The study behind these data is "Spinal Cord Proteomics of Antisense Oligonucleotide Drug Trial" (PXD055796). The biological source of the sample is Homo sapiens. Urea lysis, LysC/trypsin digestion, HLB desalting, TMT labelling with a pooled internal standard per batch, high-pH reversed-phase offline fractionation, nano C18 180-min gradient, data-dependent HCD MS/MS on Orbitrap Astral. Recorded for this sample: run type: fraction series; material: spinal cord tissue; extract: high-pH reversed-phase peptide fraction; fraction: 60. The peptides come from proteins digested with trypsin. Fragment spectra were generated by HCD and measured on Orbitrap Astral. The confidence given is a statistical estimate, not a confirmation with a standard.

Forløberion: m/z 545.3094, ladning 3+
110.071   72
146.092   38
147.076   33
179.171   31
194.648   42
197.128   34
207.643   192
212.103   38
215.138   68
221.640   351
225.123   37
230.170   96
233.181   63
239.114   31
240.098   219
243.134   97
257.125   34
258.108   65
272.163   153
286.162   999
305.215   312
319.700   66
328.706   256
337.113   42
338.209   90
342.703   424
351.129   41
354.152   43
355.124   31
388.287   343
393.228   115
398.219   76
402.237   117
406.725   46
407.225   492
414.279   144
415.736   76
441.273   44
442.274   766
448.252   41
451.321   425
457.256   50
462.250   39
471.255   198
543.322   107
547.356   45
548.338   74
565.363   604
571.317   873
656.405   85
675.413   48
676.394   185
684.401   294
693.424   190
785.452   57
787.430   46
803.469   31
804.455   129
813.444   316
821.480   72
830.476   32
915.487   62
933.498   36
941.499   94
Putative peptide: [TMTpro]-HELEQQNK[TMTpro]
Confidence: secure, 99%
Next best: none found
Mods: a TMTpro tag on the N-terminus and a TMTpro tag on K8
Formula: C58[13C]14H118N16[15N]4O22
Bond coverage: 7 of 7
Source protein: Neurofilament light polypeptide (NEFL, P07196)
Position in protein: 109-116
Taxon: Homo sapiens
Neutral mass: 1632.906 Da
Order not fixed by the main ion series: none
Marked peaks:
286.162 → b2++
571.317 → b2+
442.274 → b1+
565.363 → y2+
407.225 → b4++
451.321 → y1+
342.703 → b3++
221.640 → b1++
813.444 → b4+
305.215 → intact tag
684.401 → b3+
240.098 → EQ-H2O internal
471.255 → b5++
693.424 → y3+
676.394 → y3-NH3+
414.279 → a1+
804.455 → y4-NH3+
543.322 → a2+
243.134 → EL internal
941.499 → b5+
656.405 → a3+
398.219 → b4-H2O++
548.338 → y2-NH3+
110.071 → H immonium
821.480 → y4+
215.138 → EL-CO internal
258.108 → EQ internal
785.452 → a4+
675.413 → y3-H2O+
547.356 → y2-H2O+
462.250 → b5-H2O++
225.123 → EL-H2O internal
933.498 → y5-NH3+
257.125 → QQ internal
803.469 → y4-H2O+